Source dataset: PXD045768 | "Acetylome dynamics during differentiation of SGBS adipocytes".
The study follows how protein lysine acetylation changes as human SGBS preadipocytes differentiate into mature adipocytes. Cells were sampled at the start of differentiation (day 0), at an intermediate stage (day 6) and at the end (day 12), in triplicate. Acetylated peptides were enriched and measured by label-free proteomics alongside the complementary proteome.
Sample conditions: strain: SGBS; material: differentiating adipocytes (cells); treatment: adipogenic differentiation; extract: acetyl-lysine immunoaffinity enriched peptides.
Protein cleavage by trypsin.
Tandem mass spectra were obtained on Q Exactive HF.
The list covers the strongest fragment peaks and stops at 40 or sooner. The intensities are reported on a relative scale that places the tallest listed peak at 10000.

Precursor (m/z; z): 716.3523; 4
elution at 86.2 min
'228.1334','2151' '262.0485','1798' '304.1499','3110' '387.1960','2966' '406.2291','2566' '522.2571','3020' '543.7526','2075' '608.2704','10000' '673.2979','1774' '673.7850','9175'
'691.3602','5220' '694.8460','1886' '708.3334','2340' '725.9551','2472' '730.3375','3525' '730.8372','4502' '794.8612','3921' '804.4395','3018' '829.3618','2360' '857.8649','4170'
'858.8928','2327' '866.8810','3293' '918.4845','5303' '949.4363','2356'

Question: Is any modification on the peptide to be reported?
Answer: Yes. To report: acetylation on K20.

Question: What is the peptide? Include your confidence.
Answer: TREGNDLYHEMIESGVINLK(ac)DATSK [0.99]

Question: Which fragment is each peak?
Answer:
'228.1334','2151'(int. IN) '262.0485','1798'(none) '304.1499','3110'(none) '387.1960','2966'(b3) '406.2291','2566'(y4) '522.2571','3020'(none) '543.7526','2075'(b9++) '608.2704','10000'(b10++) '673.2979','1774'(b6) '673.7850','9175'(b11++)
'691.3602','5220'(y6) '694.8460','1886'(none) '708.3334','2340'(none) '725.9551','2472'(none) '730.3375','3525'(b12++) '730.8372','4502'(b12++ isotope) '794.8612','3921'(b13++) '804.4395','3018'(y7) '829.3618','2360'(b14-H2O++) '857.8649','4170'(b15-H2O++)
'858.8928','2327'(none) '866.8810','3293'(b15++) '918.4845','5303'(y8) '949.4363','2356'(b8)

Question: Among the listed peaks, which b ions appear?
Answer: b3, b6, b8, b9, b10, b11, b12, b13 and b15.

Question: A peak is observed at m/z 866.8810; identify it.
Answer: The peak at m/z 866.8810 is assigned to b15++, which represents the first 15 residues (TREGNDLYHEMIESG), charge 2+.

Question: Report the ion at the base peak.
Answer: The m/z 608.2704 peak is b10++, meaning the first 10 residues (TREGNDLYHE), charge 2+.

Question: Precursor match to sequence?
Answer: With a calculated m/z of 716.3539, the error comes to -2.2 ppm.